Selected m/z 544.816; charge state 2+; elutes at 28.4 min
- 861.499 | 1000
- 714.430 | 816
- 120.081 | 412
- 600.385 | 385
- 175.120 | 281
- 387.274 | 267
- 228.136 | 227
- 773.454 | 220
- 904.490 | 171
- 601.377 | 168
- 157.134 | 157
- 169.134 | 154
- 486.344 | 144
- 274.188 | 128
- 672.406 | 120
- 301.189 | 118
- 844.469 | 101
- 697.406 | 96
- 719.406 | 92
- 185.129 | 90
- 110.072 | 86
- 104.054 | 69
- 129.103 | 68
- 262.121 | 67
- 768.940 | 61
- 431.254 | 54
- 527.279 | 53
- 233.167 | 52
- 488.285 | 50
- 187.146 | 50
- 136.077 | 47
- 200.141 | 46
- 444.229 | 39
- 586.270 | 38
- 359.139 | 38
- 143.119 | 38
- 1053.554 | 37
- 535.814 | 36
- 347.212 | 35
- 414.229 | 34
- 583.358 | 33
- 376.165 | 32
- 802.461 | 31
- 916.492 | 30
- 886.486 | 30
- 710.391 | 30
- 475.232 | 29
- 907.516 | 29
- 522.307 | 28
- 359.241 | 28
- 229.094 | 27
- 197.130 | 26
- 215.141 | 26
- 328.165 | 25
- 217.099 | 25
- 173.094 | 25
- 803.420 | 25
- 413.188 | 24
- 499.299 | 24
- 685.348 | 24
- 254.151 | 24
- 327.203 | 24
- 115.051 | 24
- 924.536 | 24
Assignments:
- 175.120: y1 +R
- 274.188: y2 +V
- 387.274: y3 +L
- 486.344: y4 +V
- 600.385: y5 +N
- 714.430: y6 +N
- 861.499: y7 +F
- 431.254: y7(2+)
- 115.051: b2 +GG
- 228.136: b3 +I
- 583.358: y5-17
- 697.406: y6-17
- 844.469: y7-17
- 586.270: b6-17
- 200.141: a3
- 535.814: prec-18(2+)
- 229.094: int NN
- 262.121: int FN
- 327.203: int NVL
- 328.165: int NNV
- 376.165: int FNN
- 475.232: int FNNV
- 120.081: immonium F
Candidate sequences: {"GGIFNNVLVR": "firm"}
Formula: C49H81N15O13; Calculated monoisotopic mass: 1087.6138 Da; Bond coverage: 8 of 9; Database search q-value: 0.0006; Taxon: Acididesulfobacillus acetoxydans
Probably co-isolated: ALMTALEIAR (2+), giving b2 185.129, y3 359.241, y4 488.285, y6 672.406, y7 773.454

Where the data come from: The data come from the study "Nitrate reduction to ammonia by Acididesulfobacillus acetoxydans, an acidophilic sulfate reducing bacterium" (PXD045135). In terms of species, the sample is from Acididesulfobacillus acetoxydans. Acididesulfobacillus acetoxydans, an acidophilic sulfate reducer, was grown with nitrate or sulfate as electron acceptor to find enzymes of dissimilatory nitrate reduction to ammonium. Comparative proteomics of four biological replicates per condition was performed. Sample conditions: strain: DSM 29876; material: cells; medium: anoxic basal medium with glycerol and yeast extract; time: mid-exponential phase; treatment: nitrate as electron acceptor (20 mM nitrate). Digestion was done with trypsin. Instrument: Orbitrap Exploris 480, HCD.